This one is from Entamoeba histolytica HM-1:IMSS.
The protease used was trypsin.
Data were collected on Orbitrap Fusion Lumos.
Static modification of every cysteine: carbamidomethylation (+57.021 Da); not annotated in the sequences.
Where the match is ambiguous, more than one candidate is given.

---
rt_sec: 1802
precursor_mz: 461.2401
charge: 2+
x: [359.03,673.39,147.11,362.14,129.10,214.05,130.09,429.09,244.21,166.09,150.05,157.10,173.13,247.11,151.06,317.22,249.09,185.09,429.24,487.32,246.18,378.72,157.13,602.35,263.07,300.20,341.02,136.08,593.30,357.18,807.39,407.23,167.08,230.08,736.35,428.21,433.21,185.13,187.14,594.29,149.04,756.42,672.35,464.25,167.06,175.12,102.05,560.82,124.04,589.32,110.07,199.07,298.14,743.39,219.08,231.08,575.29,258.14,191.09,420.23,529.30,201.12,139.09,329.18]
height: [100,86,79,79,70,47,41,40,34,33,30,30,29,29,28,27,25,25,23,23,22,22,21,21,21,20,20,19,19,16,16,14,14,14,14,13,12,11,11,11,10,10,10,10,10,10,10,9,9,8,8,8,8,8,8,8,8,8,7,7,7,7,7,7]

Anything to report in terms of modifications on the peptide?
Yes, specifically oxidation on M2.

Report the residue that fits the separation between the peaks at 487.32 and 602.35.
The residue mass of aspartate (D) is 115.03, which matches the gap of 115.03.

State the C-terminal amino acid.
Lysine, written K.

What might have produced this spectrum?
1. TM(+15.99)ADGIAVK, 0.99

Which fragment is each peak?
147.11 y1 +K | 246.18 y2 +V | 317.22 y3 +A | 487.32 y5 +GI | 602.35 y6 +D | 673.39 y7 +A | 249.09 b2 +TM(+15.99) | 129.10 y1-18 | 130.09 y1-17 | 756.42 y8-64 | 185.09 b2-64 | 231.08 b2-18 | 429.24 prec-64^2 | 357.18 internal ADGI

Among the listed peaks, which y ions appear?
y1, y2, y3, y5, y6 and y7.

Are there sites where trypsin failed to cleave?
Zero missed sites.